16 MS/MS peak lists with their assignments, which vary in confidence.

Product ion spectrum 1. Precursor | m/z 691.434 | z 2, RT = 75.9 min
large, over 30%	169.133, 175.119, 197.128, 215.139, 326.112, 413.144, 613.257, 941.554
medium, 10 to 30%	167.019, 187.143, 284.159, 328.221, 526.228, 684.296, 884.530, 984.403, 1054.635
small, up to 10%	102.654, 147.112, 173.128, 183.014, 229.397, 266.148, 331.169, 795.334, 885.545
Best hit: TLIIGPAALLLMR (confidence 90%)
Chemical formula: C64H116N16O15S
Matched intensity: 41%
Bond coverage: 5 of 12
Fragment annotation: y1+ 175.119 | a2+ 187.143 | b2-H2O+ 197.128 | b2+ 215.139 | b3+ 328.221 | y8+ 884.530 | y9+ 941.554 | y10+ 1054.635

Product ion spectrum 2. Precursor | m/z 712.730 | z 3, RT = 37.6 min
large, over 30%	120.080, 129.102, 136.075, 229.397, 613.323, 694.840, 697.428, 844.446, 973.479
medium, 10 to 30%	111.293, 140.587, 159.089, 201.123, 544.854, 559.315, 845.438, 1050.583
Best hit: RLNITVPAANIEDAVAAELR (confidence 60%)
Fragment annotation: y5+ 559.315 | b6+ 697.428 | y8+ 844.446 | y9+ 973.479

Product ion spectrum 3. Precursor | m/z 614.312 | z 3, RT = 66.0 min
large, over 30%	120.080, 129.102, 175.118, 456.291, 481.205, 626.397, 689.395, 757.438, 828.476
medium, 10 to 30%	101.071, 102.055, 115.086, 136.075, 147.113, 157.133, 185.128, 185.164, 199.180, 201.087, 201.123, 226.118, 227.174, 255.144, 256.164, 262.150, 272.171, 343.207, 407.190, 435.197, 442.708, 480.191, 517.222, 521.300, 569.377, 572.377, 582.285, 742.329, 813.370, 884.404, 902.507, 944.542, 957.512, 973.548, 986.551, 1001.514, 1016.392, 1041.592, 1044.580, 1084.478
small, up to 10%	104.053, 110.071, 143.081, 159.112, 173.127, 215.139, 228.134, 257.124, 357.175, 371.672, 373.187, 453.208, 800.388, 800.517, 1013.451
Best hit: DSDKAPQAAEAMGLIAPR (confidence 99%)
Chemical formula: C77H129N23O27S
Matched intensity: 40%
Bond coverage: 12 of 17
Fragment annotation: imm. Q 101.071 | imm. E 102.055 | imm. M 104.053 | y1+ 175.118 | y2-NH3+ 255.144 | y2+ 272.171 | y3+ 343.207 | b7++ 371.672 | int. AMGL 373.187 | b8++ 407.190 | b9++ 442.708 | y4+ 456.291 | b5+ 517.222 | y5+ 569.377 | y6+ 626.397 | b7+ 742.329 | y7+ 757.438 | b8+ 813.370 | y8+ 828.476 | b9+ 884.404 | y9+ 957.512 | b10+ 1013.451 | b11+ 1084.478

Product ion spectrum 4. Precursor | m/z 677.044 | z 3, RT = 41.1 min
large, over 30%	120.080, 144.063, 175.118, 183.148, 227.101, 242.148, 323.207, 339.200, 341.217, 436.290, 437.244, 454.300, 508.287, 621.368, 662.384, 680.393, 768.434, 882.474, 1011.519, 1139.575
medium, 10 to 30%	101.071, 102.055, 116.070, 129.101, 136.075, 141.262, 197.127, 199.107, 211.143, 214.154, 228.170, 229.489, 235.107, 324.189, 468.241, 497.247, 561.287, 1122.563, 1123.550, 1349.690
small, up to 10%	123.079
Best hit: QLVIPEPLQENFIAYVR (confidence 99%)
Chemical formula: C95H149N23O26
Matched intensity: 88%
Bond coverage: 12 of 16
Fragment annotation: a1+ 101.071 | imm. E 102.055 | imm. F 120.080 | imm. Y 136.075 | y1+ 175.118 | int. IP-CO 183.148 | int. PE-CO 199.107 | int. IP 211.143 | a2+ 214.154 | int. PE 227.101 | int. AY 235.107 | b2+ 242.148 | b3-H2O+ 323.207 | b3-NH3+ 324.189 | int. PLQ 339.200 | b3+ 341.217 | b4-H2O+ 436.290 | y3+ 437.244 | b4+ 454.300 | int. EPLQ 468.241 | y4+ 508.287 | y9-H2O++ 561.287 | y5+ 621.368 | b6-H2O+ 662.384 | b6+ 680.393 | y6+ 768.434 | y7+ 882.474 | y8+ 1011.519 | y9-NH3+ 1122.563 | y9+ 1139.575

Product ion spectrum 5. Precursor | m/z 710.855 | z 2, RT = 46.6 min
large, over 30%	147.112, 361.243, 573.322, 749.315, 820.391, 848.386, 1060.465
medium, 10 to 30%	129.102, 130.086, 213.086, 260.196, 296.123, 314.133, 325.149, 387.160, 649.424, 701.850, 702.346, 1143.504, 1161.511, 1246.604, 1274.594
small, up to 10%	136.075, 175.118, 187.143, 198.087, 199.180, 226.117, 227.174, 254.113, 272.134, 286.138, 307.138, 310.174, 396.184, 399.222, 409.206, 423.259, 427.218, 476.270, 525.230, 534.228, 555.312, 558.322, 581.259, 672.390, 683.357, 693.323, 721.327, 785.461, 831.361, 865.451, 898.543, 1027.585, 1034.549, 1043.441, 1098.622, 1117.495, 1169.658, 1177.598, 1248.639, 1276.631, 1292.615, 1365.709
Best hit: RDDFSQVPDTLK (confidence 99%)
Chemical formula: C61H97N17O22
Matched intensity: 78%
Bond coverage: 9 of 11
Fragment annotation: y1-H2O+ 129.102 | y1-NH3+ 130.086 | y1+ 147.112 | int. PD 213.086 | y2+ 260.196 | b2+ 272.134 | int. PDT-H2O 296.123 | int. PDT 314.133 | y3+ 361.243 | b3+ 387.160 | int. PDTL 427.218 | y4+ 476.270 | b4+ 534.228 | y5-H2O+ 555.312 | y5+ 573.322 | b10++ 581.259 | y6+ 672.390 | parent-H2O++ 701.850 | parent-NH3++ 702.346 | a6+ 721.327 | b6+ 749.315 | a7+ 820.391 | b7-NH3+ 831.361 | b7+ 848.386 | y9+ 1034.549 | b9-NH3+ 1043.441 | b9+ 1060.465 | b10-H2O+ 1143.504 | b10+ 1161.511 | a11+ 1246.604 | b11+ 1274.594

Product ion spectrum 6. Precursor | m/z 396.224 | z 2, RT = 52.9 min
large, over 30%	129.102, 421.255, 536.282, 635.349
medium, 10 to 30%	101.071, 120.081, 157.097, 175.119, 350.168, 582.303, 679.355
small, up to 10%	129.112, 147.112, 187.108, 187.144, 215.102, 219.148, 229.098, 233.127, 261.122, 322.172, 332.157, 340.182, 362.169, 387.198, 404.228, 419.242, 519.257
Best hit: GVVDFVR (confidence 99%)
Chemical formula: C36H58N10O10
Matched intensity: 74%
Bond coverage: 4 of 6
Fragment annotation: imm. F 120.081 | a2+ 129.102 | imm. R 129.112 | b2+ 157.097 | y1+ 175.119 | int. VD-CO 187.108 | int. VD 215.102 | int. VDF 362.169 | y3-NH3+ 404.228 | y3+ 421.255 | y4-NH3+ 519.257 | y4+ 536.282 | y5+ 635.349

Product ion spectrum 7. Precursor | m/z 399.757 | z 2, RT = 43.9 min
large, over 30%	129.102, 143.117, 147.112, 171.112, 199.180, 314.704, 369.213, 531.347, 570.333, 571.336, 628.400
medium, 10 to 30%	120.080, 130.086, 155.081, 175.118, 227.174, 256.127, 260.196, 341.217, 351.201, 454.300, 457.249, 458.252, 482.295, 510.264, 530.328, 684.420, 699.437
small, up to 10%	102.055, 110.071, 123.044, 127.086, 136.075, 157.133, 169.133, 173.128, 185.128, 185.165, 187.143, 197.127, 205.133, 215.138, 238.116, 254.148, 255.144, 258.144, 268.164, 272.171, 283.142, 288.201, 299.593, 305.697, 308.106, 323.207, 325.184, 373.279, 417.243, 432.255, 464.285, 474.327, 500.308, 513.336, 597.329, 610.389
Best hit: VAPGTLLK (confidence 99%)
Chemical formula: C37H67N9O10
Matched intensity: 63%
Bond coverage: 7 of 7
Fragment annotation: int. PG-CO 127.086 | y1-H2O+ 129.102 | y1-NH3+ 130.086 | a2+ 143.117 | y1+ 147.112 | int. PG 155.081 | b2+ 171.112 | int. TL-CO 187.143 | int. TL-H2O 197.127 | int. LL-CO 199.180 | int. TL 215.138 | int. LL 227.174 | int. PGT-H2O 238.116 | int. PGT 256.127 | y2+ 260.196 | b3+ 268.164 | y6-H2O++ 305.697 | y6++ 314.704 | b4+ 325.184 | y7-H2O++ 341.217 | int. PGTL 369.213 | y3+ 373.279 | y4+ 474.327 | int. PGTLL 482.295 | y5-H2O+ 513.336 | y5+ 531.347 | y6-H2O+ 610.389 | y6+ 628.400 | y7+ 699.437

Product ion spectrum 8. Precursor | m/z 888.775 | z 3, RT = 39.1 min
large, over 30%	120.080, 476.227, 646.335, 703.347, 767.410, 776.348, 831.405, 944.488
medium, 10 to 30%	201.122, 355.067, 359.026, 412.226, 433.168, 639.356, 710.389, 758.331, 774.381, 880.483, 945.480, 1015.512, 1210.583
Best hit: AM(ox)DVETISTGSLSLDIALGAGGLPM(ox)GR (confidence 90%)
Chemical formula: C111H190N30O41S2
Matched intensity: 79%
Bond coverage: 9 of 26
Fragment annotation: int. IS 201.122 | y4-CH4SO+ 412.226 | b4+ 433.168 | y4+ 476.227 | y6+ 646.335 | y7+ 703.347 | y8-CH4SO+ 710.389 | b7-H2O+ 758.331 | y9-CH4SO+ 767.410 | y8+ 774.381 | b7+ 776.348 | y9+ 831.405 | y10+ 944.488 | y11+ 1015.512

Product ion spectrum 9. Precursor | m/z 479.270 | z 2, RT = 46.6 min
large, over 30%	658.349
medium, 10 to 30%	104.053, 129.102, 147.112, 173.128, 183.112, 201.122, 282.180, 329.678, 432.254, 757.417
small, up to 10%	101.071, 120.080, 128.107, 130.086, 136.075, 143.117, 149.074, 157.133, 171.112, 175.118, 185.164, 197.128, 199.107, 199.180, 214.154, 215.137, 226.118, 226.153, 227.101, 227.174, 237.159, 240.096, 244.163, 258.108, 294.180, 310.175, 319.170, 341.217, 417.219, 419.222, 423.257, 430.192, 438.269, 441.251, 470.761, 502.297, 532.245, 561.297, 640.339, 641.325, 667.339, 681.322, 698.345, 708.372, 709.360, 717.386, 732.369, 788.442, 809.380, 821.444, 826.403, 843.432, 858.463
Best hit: VTVPELGSR (confidence 99%)
Chemical formula: C41H72N12O14
Matched intensity: 61%
Bond coverage: 7 of 8
Fragment annotation: int. LG-CO 143.117 | int. LG 171.112 | a2+ 173.128 | y1+ 175.118 | b2-H2O+ 183.112 | int. VP 197.128 | int. PE-CO 199.107 | b2+ 201.122 | int. PE 227.101 | b3-H2O+ 282.180 | y3+ 319.170 | y6++ 329.678 | y4+ 432.254 | parent-NH3++ 470.761 | y5+ 561.297 | y6-H2O+ 640.339 | y6-NH3+ 641.325 | y6+ 658.349 | y7+ 757.417 | y8+ 858.463

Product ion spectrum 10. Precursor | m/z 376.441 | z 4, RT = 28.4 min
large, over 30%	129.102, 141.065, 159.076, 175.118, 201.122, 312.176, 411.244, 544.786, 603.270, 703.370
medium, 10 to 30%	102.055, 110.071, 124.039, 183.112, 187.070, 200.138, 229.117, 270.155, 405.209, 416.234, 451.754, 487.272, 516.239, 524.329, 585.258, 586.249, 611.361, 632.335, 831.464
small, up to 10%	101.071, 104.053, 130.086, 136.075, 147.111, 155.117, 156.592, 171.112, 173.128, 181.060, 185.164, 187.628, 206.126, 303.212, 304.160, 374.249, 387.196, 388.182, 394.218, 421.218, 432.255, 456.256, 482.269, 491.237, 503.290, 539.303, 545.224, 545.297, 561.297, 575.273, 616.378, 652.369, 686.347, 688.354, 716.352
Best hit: GEDLDAAKAEEAKR (confidence 99%)
Chemical formula: C61H103N19O25
Matched intensity: 33%
Bond coverage: 11 of 13
Fragment annotation: imm. E 102.055 | a2+ 159.076 | y1+ 175.118 | b2+ 187.070 | y3++ 187.628 | y2+ 303.212 | y3+ 374.249 | y7++ 416.234 | y8++ 451.754 | y9++ 487.272 | y4+ 503.290 | y10++ 544.786 | y5+ 632.335 | y6-NH3+ 686.347 | y6+ 703.370 | y7+ 831.464

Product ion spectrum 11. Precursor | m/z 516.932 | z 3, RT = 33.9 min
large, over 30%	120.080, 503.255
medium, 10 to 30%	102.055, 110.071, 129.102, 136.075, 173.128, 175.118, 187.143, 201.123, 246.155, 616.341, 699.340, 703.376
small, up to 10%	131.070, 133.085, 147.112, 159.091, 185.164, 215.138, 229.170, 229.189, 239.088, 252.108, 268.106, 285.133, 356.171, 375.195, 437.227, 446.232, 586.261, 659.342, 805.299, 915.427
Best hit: FHATELFSLGAEAR (confidence 99%)
Chemical formula: C70H105N19O21
Matched intensity: 74%
Bond coverage: 11 of 13
Fragment annotation: imm. E 102.055 | imm. H 110.071 | imm. F 120.080 | int. SL-CO 173.128 | y1+ 175.118 | int. SL 201.123 | y2+ 246.155 | b2+ 285.133 | b3+ 356.171 | y3+ 375.195 | y4+ 446.232 | y5+ 503.255 | b5+ 586.261 | y6+ 616.341 | b6+ 699.340 | y7+ 703.376 | b8-H2O+ 915.427

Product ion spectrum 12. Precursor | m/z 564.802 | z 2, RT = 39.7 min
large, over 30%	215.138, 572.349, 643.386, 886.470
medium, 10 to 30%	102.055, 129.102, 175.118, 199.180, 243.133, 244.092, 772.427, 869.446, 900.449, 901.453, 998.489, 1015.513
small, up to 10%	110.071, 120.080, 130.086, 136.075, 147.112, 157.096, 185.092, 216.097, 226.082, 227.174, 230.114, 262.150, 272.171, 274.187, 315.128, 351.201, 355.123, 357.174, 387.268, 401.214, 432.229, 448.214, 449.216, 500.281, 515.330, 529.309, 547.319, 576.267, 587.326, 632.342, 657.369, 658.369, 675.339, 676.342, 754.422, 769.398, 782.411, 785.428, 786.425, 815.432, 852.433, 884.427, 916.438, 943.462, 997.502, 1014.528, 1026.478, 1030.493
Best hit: IENEAGQLVR (confidence 99%)
Chemical formula: C47H81N15O17
Matched intensity: 63%
Bond coverage: 9 of 9
Fragment annotation: imm. E 102.055 | y1+ 175.118 | a2+ 215.138 | int. EN-CO 216.097 | int. EN-H2O 226.082 | b2+ 243.133 | int. EN 244.092 | y2+ 274.187 | int. NEA 315.128 | b3+ 357.174 | y3+ 387.268 | y4+ 515.330 | y5+ 572.349 | y6+ 643.386 | y7-H2O+ 754.422 | y7+ 772.427 | y8-NH3+ 869.446 | y8+ 886.470 | y9-H2O+ 997.502 | y9-NH3+ 998.489 | y9+ 1015.513

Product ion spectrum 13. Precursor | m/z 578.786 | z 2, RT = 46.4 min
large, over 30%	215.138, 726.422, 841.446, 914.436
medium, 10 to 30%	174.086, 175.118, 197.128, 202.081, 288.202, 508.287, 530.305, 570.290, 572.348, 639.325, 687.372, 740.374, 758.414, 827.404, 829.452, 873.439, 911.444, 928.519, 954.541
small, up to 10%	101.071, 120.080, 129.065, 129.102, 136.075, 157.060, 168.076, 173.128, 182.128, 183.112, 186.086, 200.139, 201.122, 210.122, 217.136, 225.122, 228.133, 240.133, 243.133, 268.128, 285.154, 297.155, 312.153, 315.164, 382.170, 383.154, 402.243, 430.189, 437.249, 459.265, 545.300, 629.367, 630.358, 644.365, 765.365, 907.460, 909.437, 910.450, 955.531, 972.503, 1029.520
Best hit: EISSTMAYVR (confidence 99%)
Chemical formula: C49H81N13O17S
Matched intensity: 26%
Bond coverage: 7 of 9
Fragment annotation: imm. Y 136.075 | y1+ 175.118 | a2+ 215.138 | b2-H2O+ 225.122 | b2+ 243.133 | b3-H2O+ 312.153 | y3+ 437.249 | y4+ 508.287 | y5+ 639.325 | y6+ 740.374 | y7+ 827.404 | y8+ 914.436

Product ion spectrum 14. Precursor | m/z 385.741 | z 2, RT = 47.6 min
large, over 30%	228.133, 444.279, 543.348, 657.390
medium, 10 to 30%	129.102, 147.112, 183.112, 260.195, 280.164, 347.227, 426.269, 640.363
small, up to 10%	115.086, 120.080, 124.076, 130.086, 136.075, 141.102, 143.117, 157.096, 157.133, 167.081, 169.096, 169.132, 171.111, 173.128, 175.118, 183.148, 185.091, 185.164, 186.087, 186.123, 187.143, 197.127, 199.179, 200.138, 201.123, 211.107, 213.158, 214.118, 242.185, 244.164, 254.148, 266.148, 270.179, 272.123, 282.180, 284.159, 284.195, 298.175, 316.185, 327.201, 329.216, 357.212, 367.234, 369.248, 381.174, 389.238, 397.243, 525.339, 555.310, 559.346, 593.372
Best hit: INVPSLK (confidence 99%)
Chemical formula: C35H63N9O10
Matched intensity: 82%
Bond coverage: 6 of 6
Fragment annotation: y1-H2O+ 129.102 | y1-NH3+ 130.086 | y1+ 147.112 | int. PS-CO 157.096 | int. PS-H2O 167.081 | int. VP-CO 169.132 | int. SL-CO 173.128 | int. SL-H2O 183.112 | int. PS 185.091 | int. NV-CO 186.123 | int. VP 197.127 | a2+ 200.138 | int. SL 201.123 | b2-NH3+ 211.107 | int. NV 214.118 | b2+ 228.133 | y2-H2O+ 242.185 | y2+ 260.195 | int. VPS-H2O 266.148 | int. PSL-H2O 280.164 | int. VPS 284.159 | int. PSL 298.175 | b3+ 327.201 | y3-H2O+ 329.216 | y3+ 347.227 | int. VPSL 397.243 | y4-H2O+ 426.269 | y4+ 444.279 | y5-H2O+ 525.339 | y5+ 543.348 | y6-NH3+ 640.363 | y6+ 657.390

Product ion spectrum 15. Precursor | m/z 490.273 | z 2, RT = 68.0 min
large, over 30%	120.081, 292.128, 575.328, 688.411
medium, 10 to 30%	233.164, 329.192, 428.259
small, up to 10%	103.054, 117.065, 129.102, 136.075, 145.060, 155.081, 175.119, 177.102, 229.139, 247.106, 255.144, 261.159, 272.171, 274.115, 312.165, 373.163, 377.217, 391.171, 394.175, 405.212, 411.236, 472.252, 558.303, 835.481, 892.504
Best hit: SGFIFVGPR (confidence 99%)
Chemical formula: C47H70N12O11
Matched intensity: 94%
Bond coverage: 8 of 8
Fragment annotation: a2+ 117.065 | imm. F 120.081 | b2+ 145.060 | int. GP 155.081 | y1+ 175.119 | int. FI-CO 233.164 | y2-NH3+ 255.144 | int. FI 261.159 | y2+ 272.171 | b3-H2O+ 274.115 | b3+ 292.128 | y3-NH3+ 312.165 | y3+ 329.192 | a4+ 377.217 | b4+ 405.212 | y4-NH3+ 411.236 | y4+ 428.259 | y5-NH3+ 558.303 | y5+ 575.328 | y6+ 688.411 | y7+ 835.481 | y8+ 892.504

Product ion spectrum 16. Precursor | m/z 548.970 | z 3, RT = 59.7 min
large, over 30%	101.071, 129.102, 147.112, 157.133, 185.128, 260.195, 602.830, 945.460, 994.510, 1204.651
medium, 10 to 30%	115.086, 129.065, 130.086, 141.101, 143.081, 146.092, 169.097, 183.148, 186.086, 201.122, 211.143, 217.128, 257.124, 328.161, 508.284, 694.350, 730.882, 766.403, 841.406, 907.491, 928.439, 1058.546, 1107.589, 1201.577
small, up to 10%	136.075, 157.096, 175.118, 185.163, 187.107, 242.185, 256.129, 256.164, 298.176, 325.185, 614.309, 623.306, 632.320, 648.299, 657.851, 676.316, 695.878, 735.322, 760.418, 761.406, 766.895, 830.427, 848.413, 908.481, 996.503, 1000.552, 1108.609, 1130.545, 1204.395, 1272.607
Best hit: IAAGQPLSFKQEDIK (confidence 99%)
Chemical formula: C74H121N19O23
Matched intensity: 72%
Bond coverage: 11 of 14
Fragment annotation: imm. Q 101.071 | int. AA-CO 115.086 | int. AG 129.065 | y1-H2O+ 129.102 | y1-NH3+ 130.086 | int. AA 143.081 | y1+ 147.112 | a2+ 157.133 | int. PL-CO 183.148 | b2+ 185.128 | int. GQ 186.086 | int. LS 201.122 | int. PL 211.143 | y2-H2O+ 242.185 | b3+ 256.164 | int. AGQ 257.124 | y2+ 260.195 | int. PLS 298.176 | int. AAGQ 328.161 | y10++ 602.830 | y5-H2O+ 614.309 | y5+ 632.320 | y11-H2O++ 657.851 | y13++ 730.882 | y6+ 760.418 | y14++ 766.403 | y7+ 907.491 | y8+ 994.510 | y9+ 1107.589 | y10+ 1204.651

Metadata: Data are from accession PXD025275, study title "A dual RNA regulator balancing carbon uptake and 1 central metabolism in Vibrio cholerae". This one is from Vibrio cholerae O1 biovar El Tor str. N16961. Sample details: material: cell lysate immunoprecipitate; genotype: wild type with SPA-tagged vcdP over-expression plasmid; treatment: anti-FLAG pull-down; medium: LB; time: mid-log phase. Enzyme used for proteolysis: trypsin. Instrument: Q Exactive Plus, HCD.